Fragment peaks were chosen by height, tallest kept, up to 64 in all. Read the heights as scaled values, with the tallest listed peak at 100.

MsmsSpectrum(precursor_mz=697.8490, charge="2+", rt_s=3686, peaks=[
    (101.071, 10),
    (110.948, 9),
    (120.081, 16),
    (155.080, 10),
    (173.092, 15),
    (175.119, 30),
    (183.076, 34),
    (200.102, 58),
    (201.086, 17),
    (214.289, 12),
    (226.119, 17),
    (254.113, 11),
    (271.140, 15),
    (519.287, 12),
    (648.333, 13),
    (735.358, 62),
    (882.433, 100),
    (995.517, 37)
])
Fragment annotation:
y1: 175.119
y5: 519.287
y6: 648.333
y7: 735.358
y8: 882.433
y9: 995.517
b2: 201.086
b2-H2O: 183.076
b3-H2O: 254.113
a2: 173.092
int(AQ): 200.102
int(AAQ): 271.140
imm. Q: 101.071
imm. F: 120.081
Candidate sequences:
#1 EAAQLFSESSVAR | 99%
Calculated mass: 1393.6838 Da
Error: -0.2 ppm
Explained intensity: 90%
Bond coverage: 7 of 12
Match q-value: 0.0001

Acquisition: This sample is of Microbacterium sp. LEw-1055 origin. Sample conditions: strain: Viu22. Digestion of the proteins employed trypsin. Data acquired on Q Exactive HF.